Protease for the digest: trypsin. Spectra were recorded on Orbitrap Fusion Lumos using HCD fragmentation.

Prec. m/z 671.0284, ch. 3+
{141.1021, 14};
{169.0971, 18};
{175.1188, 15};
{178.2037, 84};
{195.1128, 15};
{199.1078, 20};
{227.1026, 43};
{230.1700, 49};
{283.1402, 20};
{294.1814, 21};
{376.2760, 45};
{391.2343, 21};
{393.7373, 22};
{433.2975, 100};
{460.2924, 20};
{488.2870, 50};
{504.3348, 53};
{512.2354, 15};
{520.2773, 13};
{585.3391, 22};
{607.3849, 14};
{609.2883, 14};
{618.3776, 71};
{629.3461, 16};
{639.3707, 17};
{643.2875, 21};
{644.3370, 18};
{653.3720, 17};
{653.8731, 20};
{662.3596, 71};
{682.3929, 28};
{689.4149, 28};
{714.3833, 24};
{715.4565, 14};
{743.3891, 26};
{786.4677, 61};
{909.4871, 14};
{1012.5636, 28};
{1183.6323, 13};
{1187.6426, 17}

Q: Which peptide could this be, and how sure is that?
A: STEPPPPPPVPEPANAGK[TMT6plex]
Match confidence: secure

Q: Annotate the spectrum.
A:
- intact tag, 230.17
- int PAN, 283.14
- int PPV, 294.18
- y1, 376.28
- int PPPV, 391.23
- y6(2+), 393.74
- y2, 433.30
- int PPPPV, 488.29
- y3, 504.33
- b5, 512.24
- int PPVPE, 520.28
- int PPPPPV, 585.34
- b6, 609.29
- y4, 618.38
- y11(2+), 653.37
- y11(2+) M+1, 653.87
- y5, 689.41
- y6, 786.47
- y8, 1012.56

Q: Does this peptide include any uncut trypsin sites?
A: None.